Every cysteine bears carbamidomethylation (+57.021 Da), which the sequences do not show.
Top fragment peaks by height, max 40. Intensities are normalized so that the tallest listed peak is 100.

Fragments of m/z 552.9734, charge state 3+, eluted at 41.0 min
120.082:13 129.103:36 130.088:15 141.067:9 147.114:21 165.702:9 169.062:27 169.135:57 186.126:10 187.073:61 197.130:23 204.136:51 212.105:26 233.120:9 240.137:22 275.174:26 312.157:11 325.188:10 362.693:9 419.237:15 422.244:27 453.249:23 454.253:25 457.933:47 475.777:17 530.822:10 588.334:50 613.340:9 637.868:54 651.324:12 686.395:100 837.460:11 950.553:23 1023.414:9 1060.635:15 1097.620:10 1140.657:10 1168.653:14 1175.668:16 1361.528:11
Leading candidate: EGVPVDQQRLIFAGK
Estimated confidence: near certain
Intensity explained: 70% | Bonds covered: 9 of 14 | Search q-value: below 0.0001 | Observed mass: 1655.898 Da | Residues whose order the peaks leave open: E1-G2, Q7-I11
Identified fragments:
120.082 13 immonium F
129.103 36 y1-H2O
130.088 15 y1-NH3
141.067 9 ?
147.114 21 y1
165.702 9 ?
169.062 27 b2-H2O
169.135 57 int. VP-CO
186.126 10 y2-H2O
187.073 61 b2
197.130 23 int. VP
204.136 51 y2
212.105 26 ?
233.120 9 ?
240.137 22 ?
275.174 26 y3
312.157 11 int. PVD
325.188 10 ?
362.693 9 ?
419.237 15 ?
422.244 27 y4
453.249 23 ?
454.253 25 ?
457.933 47 y12+++
475.777 17 ?
530.822 10 y9++
588.334 50 y10++
613.340 9 ?
637.868 54 y11++
651.324 12 ?
686.395 100 y12++
837.460 11 ?
950.553 23 ?
1023.414 9 ?
1060.635 15 y9
1097.620 10 ?
1140.657 10 ?
1168.653 14 ?
1175.668 16 y10
1361.528 11 ?

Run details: Peptides were produced with trypsin as the protease. Peptides were fragmented with HCD and the spectra were recorded on Orbitrap Exploris 480.